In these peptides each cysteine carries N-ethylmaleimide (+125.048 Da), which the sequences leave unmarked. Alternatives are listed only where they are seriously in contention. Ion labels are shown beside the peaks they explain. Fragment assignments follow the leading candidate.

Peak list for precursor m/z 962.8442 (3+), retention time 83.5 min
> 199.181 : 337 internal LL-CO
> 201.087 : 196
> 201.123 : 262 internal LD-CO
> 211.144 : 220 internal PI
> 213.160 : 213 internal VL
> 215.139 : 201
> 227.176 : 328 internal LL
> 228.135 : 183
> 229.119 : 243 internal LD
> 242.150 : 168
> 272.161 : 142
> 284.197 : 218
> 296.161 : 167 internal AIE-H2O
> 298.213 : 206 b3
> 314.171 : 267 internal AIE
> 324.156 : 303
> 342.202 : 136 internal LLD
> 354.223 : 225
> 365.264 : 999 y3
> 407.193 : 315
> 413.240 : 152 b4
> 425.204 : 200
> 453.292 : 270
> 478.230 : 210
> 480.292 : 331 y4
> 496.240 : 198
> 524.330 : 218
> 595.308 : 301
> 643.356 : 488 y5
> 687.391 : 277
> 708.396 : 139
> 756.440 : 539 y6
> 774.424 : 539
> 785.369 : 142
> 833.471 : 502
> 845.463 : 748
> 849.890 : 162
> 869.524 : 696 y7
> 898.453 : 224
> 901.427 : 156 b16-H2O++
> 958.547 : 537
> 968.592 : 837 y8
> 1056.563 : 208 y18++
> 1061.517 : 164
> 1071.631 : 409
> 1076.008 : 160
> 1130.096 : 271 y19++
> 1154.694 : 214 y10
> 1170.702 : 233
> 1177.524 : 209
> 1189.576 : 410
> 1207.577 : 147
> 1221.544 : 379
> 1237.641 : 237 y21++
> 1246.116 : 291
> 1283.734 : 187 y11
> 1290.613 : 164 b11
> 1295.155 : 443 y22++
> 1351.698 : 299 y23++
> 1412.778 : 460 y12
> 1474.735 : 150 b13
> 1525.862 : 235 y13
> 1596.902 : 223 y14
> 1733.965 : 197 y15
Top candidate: ALLDSQFSYQHAIEESVVLIYDPIK(+8) - 0.99
Mods: a heavy SILAC label on K25 | Chemical formula: C127[13C]6H204N28[15N]2O41 | Monoisotopic mass: 2885.4942 Da | Bonds covered: 17 of 24 | Residues whose order the peaks leave open: A1-L2, S5-Q6, S8-Q10, S16-V17, P23-K25

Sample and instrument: Cleaved with trypsin. The peptide ions were fragmented by HCD; the mass spectrometer was Q Exactive HF.